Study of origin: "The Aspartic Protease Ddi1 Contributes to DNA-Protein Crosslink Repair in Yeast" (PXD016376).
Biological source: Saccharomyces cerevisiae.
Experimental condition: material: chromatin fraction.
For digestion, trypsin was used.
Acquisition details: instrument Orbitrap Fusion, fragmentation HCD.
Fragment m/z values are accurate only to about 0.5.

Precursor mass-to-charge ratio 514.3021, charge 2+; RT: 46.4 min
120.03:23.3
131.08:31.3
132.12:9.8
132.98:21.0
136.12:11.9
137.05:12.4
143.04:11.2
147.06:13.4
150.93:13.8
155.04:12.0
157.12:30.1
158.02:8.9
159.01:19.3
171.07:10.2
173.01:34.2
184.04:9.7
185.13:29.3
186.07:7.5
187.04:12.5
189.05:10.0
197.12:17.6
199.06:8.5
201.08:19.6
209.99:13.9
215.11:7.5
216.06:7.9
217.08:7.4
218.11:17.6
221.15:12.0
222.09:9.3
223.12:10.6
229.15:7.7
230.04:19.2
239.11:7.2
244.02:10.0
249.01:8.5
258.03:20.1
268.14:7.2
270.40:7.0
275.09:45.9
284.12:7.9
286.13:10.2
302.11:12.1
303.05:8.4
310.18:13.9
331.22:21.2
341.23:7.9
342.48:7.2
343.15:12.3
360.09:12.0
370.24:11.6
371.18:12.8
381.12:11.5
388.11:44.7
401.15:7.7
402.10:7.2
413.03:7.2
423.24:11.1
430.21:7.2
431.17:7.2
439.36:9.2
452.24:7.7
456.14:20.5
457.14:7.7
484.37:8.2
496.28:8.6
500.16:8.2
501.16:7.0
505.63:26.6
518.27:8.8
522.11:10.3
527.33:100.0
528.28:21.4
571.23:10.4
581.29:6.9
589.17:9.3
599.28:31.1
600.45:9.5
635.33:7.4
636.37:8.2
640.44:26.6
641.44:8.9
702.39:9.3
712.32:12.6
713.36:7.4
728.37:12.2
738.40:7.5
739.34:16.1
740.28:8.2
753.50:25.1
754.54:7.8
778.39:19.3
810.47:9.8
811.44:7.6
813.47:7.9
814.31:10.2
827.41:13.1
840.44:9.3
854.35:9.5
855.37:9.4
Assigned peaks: y1 +K = 147.06; y2 +A = 218.11; y3 +I = 331.22; y4 +V = 430.21; y5 +P = 527.33; y6 +I = 640.44; y7 +L = 753.50; b2 +C(cam)N = 275.09; b3 +L = 388.11; b7 = 810.47; y2-NH3 = 201.08; b2-NH3 = 258.03; b3-NH3 = 371.18; b5-NH3 = 581.29; a1 = 132.98; a3 = 360.09; y5 M+1 = 528.28; y6 M+1 = 641.44; y7 M+1 = 754.54
Call: C(cam)NLIPVIAK
Certainty: 99%
Mods: carbamidomethylation on C1
Formula: C46H82N12O12S
Calculated monoisotopic mass: 1026.5896 Da
Error: +0.1 ppm
Source protein: Cell division control protein 3 (CDC3, P32457)
Position in protein: 279-287
Observed mass: 1026.590 Da
Order not shown by the fragments: C1-N2